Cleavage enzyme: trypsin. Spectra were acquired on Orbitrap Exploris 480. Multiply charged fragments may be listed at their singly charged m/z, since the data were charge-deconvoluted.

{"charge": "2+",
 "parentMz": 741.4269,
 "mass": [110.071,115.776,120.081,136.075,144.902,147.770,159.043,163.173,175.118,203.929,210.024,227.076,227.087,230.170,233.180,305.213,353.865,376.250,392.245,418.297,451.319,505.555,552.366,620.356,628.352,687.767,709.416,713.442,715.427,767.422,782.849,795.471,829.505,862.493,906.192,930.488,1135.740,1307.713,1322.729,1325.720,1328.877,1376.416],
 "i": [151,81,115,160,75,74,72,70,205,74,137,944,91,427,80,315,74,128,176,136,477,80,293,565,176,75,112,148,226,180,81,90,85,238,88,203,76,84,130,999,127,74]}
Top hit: (+304.21)-SIDFYTK(+304.21)
Match probability: 50%
Next best: (+304.21)-SLDFYTK(+304.21) [50%]
Assignments for the leading candidate: 120.081 [immonium F] | 136.075 [immonium Y] | 305.213 [whole tag] | 392.245 [b1] | 451.319 [y1] | 552.366 [y2] | 620.356 [b3] | 715.427 [y3] | 767.422 [b4] | 862.493 [y4] | 930.488 [b5]